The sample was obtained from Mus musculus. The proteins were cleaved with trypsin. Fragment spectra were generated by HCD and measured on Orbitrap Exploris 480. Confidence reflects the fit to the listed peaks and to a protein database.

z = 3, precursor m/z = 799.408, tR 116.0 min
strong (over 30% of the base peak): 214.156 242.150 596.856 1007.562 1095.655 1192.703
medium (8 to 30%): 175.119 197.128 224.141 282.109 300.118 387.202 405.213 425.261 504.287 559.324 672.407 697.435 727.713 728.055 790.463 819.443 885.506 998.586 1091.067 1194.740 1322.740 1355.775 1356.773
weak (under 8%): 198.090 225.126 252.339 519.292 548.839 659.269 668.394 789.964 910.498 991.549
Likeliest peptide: GSAPSDMLDSLTTIPELKDHLR
Certainty: 0.90
Monoisotopic mass: 2395.2053 Da | Explained intensity: 29% | Backbone bonds with an ion: 8 of 21 | Protein's organism: Mus musculus | Measured neutral mass: 2395.202 Da
Annotation:
175.119  y(1)
198.090  b(3)-H2O
282.109  PSD-H2O internal
300.118  PSD internal
425.261  y(3)
504.287  y(8)^2
659.269  PSDMLD internal
668.394  y(5)
727.713  y(19)^3
819.443  y(14)^2
910.498  y(7)
1007.562  y(8)
1091.067  y(19)^2
1322.740  y(11)
Probably co-isolated: QIYPPINVLPSLSR, 2+, precursor 798.96. Ions: b(2) 242.150, b(3) 405.213, y(6) 672.407, y(10) 1095.655, y(11) 1192.703, y(12) 1355.775